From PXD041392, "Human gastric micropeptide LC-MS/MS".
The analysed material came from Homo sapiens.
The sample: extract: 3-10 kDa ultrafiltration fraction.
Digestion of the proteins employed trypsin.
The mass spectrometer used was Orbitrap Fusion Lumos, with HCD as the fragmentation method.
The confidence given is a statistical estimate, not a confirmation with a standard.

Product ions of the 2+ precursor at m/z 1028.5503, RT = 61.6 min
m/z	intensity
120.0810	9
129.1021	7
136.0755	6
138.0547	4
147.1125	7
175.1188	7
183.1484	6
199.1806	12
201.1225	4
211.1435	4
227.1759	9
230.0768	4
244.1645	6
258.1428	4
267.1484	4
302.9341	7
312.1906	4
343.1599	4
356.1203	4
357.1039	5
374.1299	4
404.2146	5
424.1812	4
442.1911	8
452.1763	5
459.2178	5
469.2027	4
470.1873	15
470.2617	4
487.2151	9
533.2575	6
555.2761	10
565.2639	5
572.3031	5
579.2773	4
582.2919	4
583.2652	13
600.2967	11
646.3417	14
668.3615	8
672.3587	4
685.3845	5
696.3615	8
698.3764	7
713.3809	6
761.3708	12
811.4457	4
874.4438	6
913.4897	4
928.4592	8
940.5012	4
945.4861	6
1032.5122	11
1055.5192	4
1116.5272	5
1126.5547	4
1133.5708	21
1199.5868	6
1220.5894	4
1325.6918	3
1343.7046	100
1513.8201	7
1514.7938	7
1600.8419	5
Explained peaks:
y1: 147.1125
y4: 404.2146
y5: 533.2575
y6: 646.3417
y7: 761.3708
y8: 874.4438
y9: 945.4861
y10: 1032.5122
y11: 1133.5708
y13: 1343.7046
y13^2: 672.3587
y15: 1513.8201
y16: 1600.8419
b2: 227.1759
b6: 600.2967
b7: 713.3809
y1-18: 129.1021
y2-17: 201.1225
y9-17: 928.4592
y11-17: 1116.5272
y13-18: 1325.6918
b6-18: 582.2919
b6-17: 583.2652
b7-17: 696.3615
a2: 199.1806
a6: 572.3031
a7: 685.3845
int LP-28: 183.1484
int LP: 211.1435
int N[Deamidated]N: 230.0768
int SGL: 258.1428
int PIT: 312.1906
int LN[Deamidated]N: 343.1599
int N[Deamidated]NSG: 374.1299
int PITSA: 470.2617
Possible sequences:
* ILN[Deamidated]NSGLPITSAIDLEDAAK	possible
* ILNN[Deamidated]SGLPITSAIDLEDAAK	possible
The fragments leave the site open.
Source protein: Succinate--CoA ligase [GDP-forming] subunit beta, mitochondrial (SUCLG2, Q96I99)
Position in protein: 404-423
Protein's organism: Homo sapiens
Precursor neutral mass: 2055.086 Da